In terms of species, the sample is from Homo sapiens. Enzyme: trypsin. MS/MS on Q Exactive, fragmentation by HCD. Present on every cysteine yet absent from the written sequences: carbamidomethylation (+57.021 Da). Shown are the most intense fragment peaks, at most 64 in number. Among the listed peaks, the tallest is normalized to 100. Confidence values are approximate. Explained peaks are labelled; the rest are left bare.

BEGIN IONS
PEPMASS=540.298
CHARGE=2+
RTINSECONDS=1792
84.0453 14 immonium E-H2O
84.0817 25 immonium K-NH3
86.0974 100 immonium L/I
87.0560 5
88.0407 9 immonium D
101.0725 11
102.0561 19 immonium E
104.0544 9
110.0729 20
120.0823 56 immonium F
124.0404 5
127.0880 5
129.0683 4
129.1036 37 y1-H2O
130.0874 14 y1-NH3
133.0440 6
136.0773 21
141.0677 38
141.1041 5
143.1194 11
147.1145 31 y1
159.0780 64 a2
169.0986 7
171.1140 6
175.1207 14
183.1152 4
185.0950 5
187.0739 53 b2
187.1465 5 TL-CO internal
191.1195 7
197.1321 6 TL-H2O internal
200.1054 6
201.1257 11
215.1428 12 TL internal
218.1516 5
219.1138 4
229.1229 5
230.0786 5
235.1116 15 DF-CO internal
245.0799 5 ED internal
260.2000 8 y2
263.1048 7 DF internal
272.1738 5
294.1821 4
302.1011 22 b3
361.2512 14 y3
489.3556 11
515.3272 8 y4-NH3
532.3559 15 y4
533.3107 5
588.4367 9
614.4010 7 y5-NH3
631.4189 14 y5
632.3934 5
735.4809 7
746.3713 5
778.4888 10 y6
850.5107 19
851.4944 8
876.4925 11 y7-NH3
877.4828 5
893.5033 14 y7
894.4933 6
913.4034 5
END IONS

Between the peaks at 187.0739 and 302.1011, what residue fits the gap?
The gap amounts to 115.0272; the matching residue is aspartate (D) at residue mass 115.0269.

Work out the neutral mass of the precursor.
The calculation (m/z − 1.00728) × 2 returns 1078.581 Da.

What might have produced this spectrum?
GEDFVK(+43.01)TLK
Chance of being right: 90%

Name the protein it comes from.
Malate dehydrogenase, mitochondrial (MDH2, P40926), residues 330 to 338.